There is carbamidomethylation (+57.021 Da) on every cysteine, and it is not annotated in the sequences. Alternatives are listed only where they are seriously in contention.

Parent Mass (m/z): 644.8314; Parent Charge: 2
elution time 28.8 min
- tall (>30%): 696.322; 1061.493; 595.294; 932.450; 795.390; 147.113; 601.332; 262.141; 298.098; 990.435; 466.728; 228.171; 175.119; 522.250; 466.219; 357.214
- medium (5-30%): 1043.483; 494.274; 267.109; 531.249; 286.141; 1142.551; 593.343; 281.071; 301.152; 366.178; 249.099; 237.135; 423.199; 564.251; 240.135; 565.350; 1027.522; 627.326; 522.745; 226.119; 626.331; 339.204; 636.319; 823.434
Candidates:
  VKEHVTEGFDK - firm
Modifications: none
Molecular formula: C57H89N15O19
Theoretical neutral mass: 1287.6459 Da
Explained intensity: 70%
Cleavages seen: 8 of 10
Source protein: Prostaglandin reductase 1 (778466, Q1HPR4)
Species: Bombyx mori
Fragment annotation: 147.113: y1 | 262.141: y2 | 696.322: y6 | 795.390: y7 | 932.450: y8 | 466.728: y8++ | 1061.493: y9 | 531.249: y9++ | 595.294: y10++ | 228.171: b2 | 357.214: b3 | 494.274: b4 | 593.343: b5 | 823.434: b7 | 1027.522: b9 | 1142.551: b10 | 1043.483: y9-H2O | 339.204: b3-H2O | 565.350: a5 | 636.319: parent-NH3++ | 237.135: int(HV) | 249.099: int(EH-H2O) | 267.109: int(EH) | 366.178: int(EHV)

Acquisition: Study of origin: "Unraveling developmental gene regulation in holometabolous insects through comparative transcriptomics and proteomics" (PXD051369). Sample source (organism): Bombyx mori. Protease for the digest: trypsin. Instrument and fragmentation method: Orbitrap Exploris 480, HCD.